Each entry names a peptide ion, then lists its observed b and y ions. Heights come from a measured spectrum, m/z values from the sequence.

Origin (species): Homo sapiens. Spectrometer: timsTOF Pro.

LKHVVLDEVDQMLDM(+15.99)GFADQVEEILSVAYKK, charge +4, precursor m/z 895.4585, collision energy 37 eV
(467.771,0.69) [b8^2+], (478.314,0.44) [b4], (509.308,0.21) [y4], (517.306,0.60) [b9^2+], (574.819,0.53) [b10^2+], (577.382,0.43) [b5], (638.848,0.63) [b11^2+], (639.869,0.68) [y11^2+]
(695.409,0.29) [y6], (704.369,0.57) [b12^2+], (760.911,0.19) [b13^2+], (761.412,1.00) [y13^2+], (796.930,0.23) [y14^2+], (805.493,0.42) [b7], (808.493,0.63) [y7], (870.464,0.91) [y15^2+]
(891.942,0.71) [b15^2+], (898.975,0.57) [y16^2+], (920.453,0.56) [b16^2+], (972.493,0.58) [y17^2+], (1030.006,0.74) [y18^2+], (1033.604,0.29) [b9], (1050.619,0.43) [y9], (1086.548,0.70) [y19^2+]
(1087.019,0.79) [b19^2+], (1151.048,0.63) [b20^2+], (1278.730,0.39) [y11], (1329.625,0.29) [b23^2+], (1387.667,0.65) [y24^2+], (1521.816,0.34) [y13]

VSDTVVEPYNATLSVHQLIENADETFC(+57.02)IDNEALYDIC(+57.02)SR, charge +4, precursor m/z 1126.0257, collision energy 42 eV
(302.135,0.34) [b3], (403.182,0.30) [b4], (502.251,0.29) [b5], (601.319,1.00) [b6], (730.362,0.20) [b7], (1126.520,0.52) [y9], (1153.489,0.04) [y19^2+], (1274.552,0.39) [y21^2+]

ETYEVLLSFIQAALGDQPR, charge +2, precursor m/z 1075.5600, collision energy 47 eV
(394.161,0.80) [b3], (523.203,0.87) [b4], (622.272,0.73) [b5], (685.363,0.30) [y6], (735.356,0.97) [b6], (827.437,0.51) [y8], (1068.580,0.46) [y10], (1195.625,0.59) [b10]
(1302.680,1.00) [y12], (1323.683,0.35) [b11]

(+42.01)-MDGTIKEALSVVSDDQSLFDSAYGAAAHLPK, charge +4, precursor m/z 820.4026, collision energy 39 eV
(244.166,0.69) [y2], (289.085,0.63) [b2], (357.250,0.42) [y3], (447.154,1.00) [b4], (464.256,0.57) [y9^2+], (494.309,0.50) [y4], (501.252,0.61) [b9^2+], (543.291,0.63) [y11^2+]
(544.768,0.84) [b10^2+], (560.238,0.46) [b5], (565.346,0.23) [y5], (600.804,0.52) [y12^2+], (636.383,0.76) [y6], (643.837,0.62) [b12^2+], (674.338,0.33) [y13^2+], (687.353,0.16) [b13^2+]
(707.420,0.20) [y7], (730.880,0.28) [y14^2+], (764.441,0.48) [y8], (774.396,0.37) [y15^2+], (817.376,0.63) [b7], (888.413,0.51) [b8], (895.939,0.29) [y17^2+], (909.925,0.69) [b17^2+]
(927.505,0.44) [y9], (953.453,0.28) [y18^2+], (996.969,0.62) [y19^2+], (1001.497,0.41) [b9], (1046.503,0.36) [y20^2+], (1085.574,0.53) [y11], (1088.529,0.28) [b10], (1096.037,0.43) [y21^2+]
(1139.553,0.36) [y22^2+], (1187.598,0.49) [b11], (1200.601,0.34) [y12], (1347.669,0.22) [y13]

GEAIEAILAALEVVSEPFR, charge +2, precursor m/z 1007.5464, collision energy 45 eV
(258.108,0.52) [b3], (322.187,0.66) [y2], (371.193,0.69) [b4], (419.240,0.73) [y3], (500.235,1.00) [b5], (548.283,0.52) [y4], (571.272,0.36) [b6], (635.315,0.46) [y5]
(684.356,0.77) [b7], (734.383,0.62) [y6], (797.440,0.55) [b8], (833.452,0.59) [y7], (868.477,0.48) [b9], (939.515,0.10) [b10], (962.494,0.59) [y8], (1075.578,0.72) [y9]
(1146.615,0.43) [y10], (1217.652,0.35) [y11], (1330.737,0.79) [y12]

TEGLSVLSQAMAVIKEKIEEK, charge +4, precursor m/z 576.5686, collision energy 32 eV
(405.198,0.51) [y3], (452.261,0.75) [y7^2+], (488.235,0.44) [b5], (518.282,0.68) [y4], (587.304,0.48) [b6], (646.377,0.42) [y5], (694.895,0.79) [y12^2+], (700.388,0.45) [b7]
(758.924,0.79) [y13^2+], (775.420,0.83) [y6], (802.440,0.72) [y14^2+], (858.982,0.93) [y15^2+], (903.515,0.99) [y7], (952.032,1.00) [y17^2+], (986.515,0.52) [b10], (1016.599,0.65) [y8]
(1186.704,0.22) [y10], (1388.782,0.82) [y12]

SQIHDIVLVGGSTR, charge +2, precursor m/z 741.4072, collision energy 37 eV
(466.241,0.61) [b4], (477.242,0.22) [y5], (576.310,0.49) [y6], (581.268,0.17) [b5], (689.394,1.00) [y7], (694.352,0.50) [b6], (788.462,0.59) [y8], (793.420,0.40) [b7]
(901.547,0.40) [y9], (906.504,0.36) [b8], (1005.573,0.62) [b9], (1016.573,0.54) [y10], (1266.716,0.53) [y12]

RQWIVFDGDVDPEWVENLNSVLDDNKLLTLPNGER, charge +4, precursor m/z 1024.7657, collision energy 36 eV
(572.279,0.53) [y5], (584.330,0.52) [b4], (608.809,0.74) [b10^2+], (666.323,0.46) [b11^2+], (683.399,0.42) [b5], (685.363,0.55) [y6], (685.375,0.44) [y12^2+], (714.849,0.44) [b12^2+]
(779.370,0.64) [b13^2+], (786.410,0.68) [y7], (830.467,0.52) [b6], (872.410,0.48) [b14^2+], (921.944,0.65) [b15^2+], (945.494,0.64) [b7], (949.503,1.00) [y17^2+], (1002.516,0.30) [b8]
(1063.066,0.66) [y19^2+], (1100.029,0.32) [b18^2+], (1117.542,0.62) [b9], (1127.587,0.42) [y20^2+], (1177.122,0.62) [y21^2+], (1200.566,0.38) [b20^2+], (1331.638,0.37) [b11], (1383.209,0.65) [y24^2+]
(1557.733,0.06) [b13]

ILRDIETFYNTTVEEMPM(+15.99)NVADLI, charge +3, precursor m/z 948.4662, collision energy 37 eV
(245.186,0.24) [y2], (383.277,0.41) [b3], (431.250,0.63) [y4], (494.777,0.62) [b8^2+], (530.318,0.40) [y5], (576.308,0.27) [b9^2+], (611.388,0.35) [b5], (633.330,0.47) [b10^2+]
(644.361,0.35) [y6], (683.854,1.00) [b11^2+], (734.378,0.52) [b12^2+], (740.430,0.68) [b6], (783.912,0.29) [b13^2+], (841.478,0.28) [b7], (848.433,0.56) [b14^2+], (888.450,0.42) [y8]
(912.954,0.55) [b15^2+], (978.475,0.54) [b16^2+], (988.546,0.44) [b8], (1019.490,0.33) [y9], (1027.001,0.43) [b17^2+], (1100.519,0.55) [b18^2+], (1148.533,0.25) [y10], (1151.609,0.24) [b9]
(1207.074,0.31) [b20^2+], (1242.593,0.05) [b21^2+], (1277.575,0.13) [y11], (1300.106,0.51) [b22^2+], (1356.648,0.36) [b23^2+], (1376.644,0.20) [y12], (1566.816,0.10) [b13]

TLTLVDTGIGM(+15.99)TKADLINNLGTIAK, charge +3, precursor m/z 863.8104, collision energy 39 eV
(316.187,0.98) [b3], (429.271,0.92) [b4], (528.339,0.60) [b5], (602.387,0.60) [y6], (643.366,0.56) [b6], (685.904,0.46) [y13^2+], (716.430,0.69) [y7], (744.414,0.78) [b7]
(801.435,0.64) [b8], (830.473,0.80) [y8], (838.456,1.00) [y16^2+], (894.998,0.74) [y17^2+], (914.519,0.62) [b9], (923.509,0.88) [y18^2+], (974.033,0.94) [y19^2+], (1031.546,0.82) [y20^2+]
(1081.080,0.84) [y21^2+], (1130.099,0.77) [b22^2+], (1137.622,0.72) [y22^2+], (1171.668,0.58) [y11], (1188.146,0.63) [y23^2+]

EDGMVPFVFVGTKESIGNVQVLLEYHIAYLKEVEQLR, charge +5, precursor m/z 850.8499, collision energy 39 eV
(288.203,0.07) [y2], (302.098,0.83) [b3], (322.690,0.07) [y5^2+], (433.139,0.41) [b4], (532.207,0.50) [b5], (545.304,1.00) [y4], (589.332,0.51) [y9^2+], (644.373,0.64) [y5]
(749.922,0.86) [y12^2+], (773.415,0.07) [y6], (776.328,0.65) [b7], (831.454,0.14) [y13^2+], (875.397,0.07) [b8], (895.975,0.63) [y14^2+], (901.510,0.68) [y7], (952.517,0.63) [y15^2+]
(954.464,0.81) [b18^2+], (1003.998,0.07) [b19^2+], (1009.060,0.71) [y16^2+], (1022.465,0.26) [b9], (1058.594,0.45) [y17^2+], (1122.623,0.36) [y18^2+], (1177.658,0.56) [y9], (1248.695,0.08) [y10]
(1257.689,0.74) [y21^2+], (1486.316,0.07) [y25^2+]

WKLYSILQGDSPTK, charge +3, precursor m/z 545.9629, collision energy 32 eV
(345.213,0.82) [y3], (428.266,1.00) [b3], (432.245,0.25) [y4], (547.272,0.35) [y5], (604.294,0.54) [y6], (678.361,0.47) [b5], (732.352,0.62) [y7], (791.445,0.11) [b6]
(845.436,0.45) [y8], (904.529,0.20) [b7], (958.520,0.07) [y9]

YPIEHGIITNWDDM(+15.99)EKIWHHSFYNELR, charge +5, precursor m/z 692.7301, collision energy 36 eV
(288.203,0.88) [y2], (374.207,0.77) [b3], (417.246,0.88) [y3], (503.250,0.63) [b4], (512.777,0.76) [b9^2+], (531.289,1.00) [y4], (569.798,0.18) [b10^2+], (694.352,0.85) [y5]
(697.330,0.46) [b6], (841.420,0.35) [y6], (923.499,0.38) [b8], (953.457,0.39) [y14^2+], (1010.970,0.21) [y15^2+], (1024.546,0.57) [b9], (1068.484,0.81) [y16^2+], (1138.589,0.52) [b10]
(1161.523,0.38) [y17^2+], (1218.545,0.61) [y18^2+], (1269.069,0.51) [y19^2+]

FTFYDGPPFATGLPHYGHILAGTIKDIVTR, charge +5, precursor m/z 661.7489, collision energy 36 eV
(249.123,0.48) [b2], (375.235,0.43) [y3], (396.192,0.36) [b3], (473.290,0.62) [y8^2+], (488.319,0.14) [y4], (537.319,0.61) [y10^2+], (559.255,0.64) [b4], (593.861,0.05) [y11^2+]
(603.346,0.36) [y5], (718.933,0.48) [y13^2+], (731.304,0.18) [b6], (731.441,0.36) [y6], (747.444,0.73) [y14^2+], (828.356,0.12) [b7], (828.975,0.29) [y15^2+], (844.525,0.55) [y7]
(945.573,0.30) [y8], (946.031,0.80) [y17^2+], (1002.573,0.35) [y18^2+], (1002.594,0.41) [y9], (1031.084,0.48) [y19^2+], (1073.631,0.29) [y10], (1081.608,1.00) [y20^2+], (1117.126,0.46) [y21^2+]
(1190.660,0.40) [y22^2+], (1239.187,0.65) [y23^2+], (1301.584,0.33) [b12]